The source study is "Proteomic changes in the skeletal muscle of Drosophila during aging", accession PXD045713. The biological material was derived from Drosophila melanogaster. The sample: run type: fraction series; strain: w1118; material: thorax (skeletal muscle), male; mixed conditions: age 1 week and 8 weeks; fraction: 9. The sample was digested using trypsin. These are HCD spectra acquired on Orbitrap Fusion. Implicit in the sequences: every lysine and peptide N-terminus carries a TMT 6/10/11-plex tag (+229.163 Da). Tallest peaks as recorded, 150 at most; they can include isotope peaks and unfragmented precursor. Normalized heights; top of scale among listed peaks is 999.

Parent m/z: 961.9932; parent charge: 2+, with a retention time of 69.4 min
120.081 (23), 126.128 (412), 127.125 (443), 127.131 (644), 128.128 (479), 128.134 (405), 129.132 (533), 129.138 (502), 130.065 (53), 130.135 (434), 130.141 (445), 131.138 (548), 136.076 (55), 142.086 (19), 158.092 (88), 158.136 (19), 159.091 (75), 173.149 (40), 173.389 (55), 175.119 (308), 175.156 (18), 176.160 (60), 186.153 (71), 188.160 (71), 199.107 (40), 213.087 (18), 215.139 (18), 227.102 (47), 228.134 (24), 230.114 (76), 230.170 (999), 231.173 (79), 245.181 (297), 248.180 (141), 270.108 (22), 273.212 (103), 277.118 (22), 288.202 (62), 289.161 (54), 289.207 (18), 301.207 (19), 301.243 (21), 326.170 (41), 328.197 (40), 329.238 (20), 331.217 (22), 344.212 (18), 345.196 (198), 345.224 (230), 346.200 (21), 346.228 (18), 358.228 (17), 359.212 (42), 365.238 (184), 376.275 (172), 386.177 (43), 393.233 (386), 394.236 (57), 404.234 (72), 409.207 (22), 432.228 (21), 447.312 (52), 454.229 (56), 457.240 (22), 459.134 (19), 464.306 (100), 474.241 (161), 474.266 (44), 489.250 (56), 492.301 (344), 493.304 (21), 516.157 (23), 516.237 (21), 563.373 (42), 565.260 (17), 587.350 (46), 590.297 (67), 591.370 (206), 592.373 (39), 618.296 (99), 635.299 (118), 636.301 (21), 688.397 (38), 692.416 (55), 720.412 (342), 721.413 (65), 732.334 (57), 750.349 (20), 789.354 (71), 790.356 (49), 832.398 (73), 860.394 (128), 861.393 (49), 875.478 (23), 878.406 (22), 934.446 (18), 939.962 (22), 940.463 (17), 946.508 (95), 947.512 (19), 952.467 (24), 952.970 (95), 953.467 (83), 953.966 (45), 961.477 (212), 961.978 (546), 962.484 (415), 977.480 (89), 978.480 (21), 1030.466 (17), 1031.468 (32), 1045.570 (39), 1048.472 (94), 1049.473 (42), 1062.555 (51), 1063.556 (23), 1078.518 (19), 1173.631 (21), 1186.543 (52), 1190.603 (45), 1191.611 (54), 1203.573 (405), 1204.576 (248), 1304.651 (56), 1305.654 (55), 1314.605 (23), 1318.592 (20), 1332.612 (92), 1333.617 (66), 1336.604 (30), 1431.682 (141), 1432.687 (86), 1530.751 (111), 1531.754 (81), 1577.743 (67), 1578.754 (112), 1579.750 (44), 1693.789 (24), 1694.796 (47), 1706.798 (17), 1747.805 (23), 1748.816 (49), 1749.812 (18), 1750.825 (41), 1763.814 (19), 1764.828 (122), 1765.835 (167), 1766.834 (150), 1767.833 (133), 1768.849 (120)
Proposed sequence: YVVEPEVQFEANGGR, almost certain
PTMs: only the fixed ones
Calculated mass: 1921.9737 Da
Precursor mass error: -1.0 ppm
Cleavages seen: 10 of 14
Protein match: UDP-glucose:glycoprotein glucosyltransferase (Uggt, Q09332)
Protein positions: 1019-1033
Precursor neutral mass: 1921.972 Da
Ion assignments:
120.081  immonium F
126.128  reporter ion
127.125  reporter ion
127.131  reporter ion
128.128  reporter ion
128.134  reporter ion
129.132  reporter ion
129.138  reporter ion
130.135  reporter ion
130.141  reporter ion
131.138  reporter ion
136.076  immonium Y
158.092  y1-NH3
175.119  y1
199.107  EP-CO internal
227.102  EP internal
228.134  VQ internal
230.170  tag ion
231.173  tag ion iso1
277.118  FE internal
289.161  y3
326.170  VEP internal
365.238  a1
386.177  y4-NH3
393.233  b1
394.236  b1 iso1
454.229  PEVQ internal
464.306  a2
474.241  y5
492.301  b2
493.304  b2 iso1
563.373  a3
591.370  b3
592.373  b3 iso1
692.416  a4
720.412  b4
721.413  b4 iso1
732.334  y7-H2O
750.349  y7
860.394  y8-H2O
861.393  y8-H2O iso1
878.406  y8
946.508  b6
947.512  b6 iso1
977.480  y9
978.480  y9 iso1
1045.570  b7
1173.631  b8
1186.543  y11-NH3
1203.573  y11
1204.576  y11 iso1
1314.605  y12-H2O
1332.612  y12
1333.617  y12 iso1
1431.682  y13
1432.687  y13 iso1
1530.751  y14
1531.754  y14 iso1
Apparently also in the isolation window: DSGENGATSWTLEGLR (2+, m/z 961.48): y2 288.202, y3 345.224, b2 432.228, y4 474.266, b3 489.250, y5 587.350, b4 618.296, y6 688.397, b6 789.354, b9 1048.472, y9 1062.555, y12 1304.651, y15 1577.743